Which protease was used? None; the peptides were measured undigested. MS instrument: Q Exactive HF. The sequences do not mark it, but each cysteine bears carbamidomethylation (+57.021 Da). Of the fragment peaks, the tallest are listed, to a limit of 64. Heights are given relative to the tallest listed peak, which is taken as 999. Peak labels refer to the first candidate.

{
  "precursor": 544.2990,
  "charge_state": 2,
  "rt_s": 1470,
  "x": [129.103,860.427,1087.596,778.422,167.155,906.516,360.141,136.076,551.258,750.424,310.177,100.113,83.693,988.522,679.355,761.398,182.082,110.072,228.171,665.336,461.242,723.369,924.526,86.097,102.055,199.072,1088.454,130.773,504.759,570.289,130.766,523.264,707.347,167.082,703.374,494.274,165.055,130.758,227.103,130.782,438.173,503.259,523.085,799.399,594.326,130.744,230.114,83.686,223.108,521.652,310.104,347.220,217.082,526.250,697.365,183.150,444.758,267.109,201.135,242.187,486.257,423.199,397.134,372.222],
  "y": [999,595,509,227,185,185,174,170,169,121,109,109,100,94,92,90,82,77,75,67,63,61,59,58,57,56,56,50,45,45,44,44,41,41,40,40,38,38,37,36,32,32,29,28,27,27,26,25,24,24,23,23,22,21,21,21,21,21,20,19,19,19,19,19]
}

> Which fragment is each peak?
y7	860.43
precursor	1087.60
b7	778.42
b8	906.52
imm Y	136.08
a7	750.42
y2	310.18
y8	988.52
b7-17	761.40
y1	182.08
imm H	110.07
b2	228.17
b6	665.34
y6	723.37
imm L/I	86.10
imm E	102.06
b4	494.27
int(HEGN)	438.17
y5	594.33
b3-18	347.22
b8-18^2	444.76
y8-17^2	486.26

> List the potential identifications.
VKHEGNIKY [almost certain]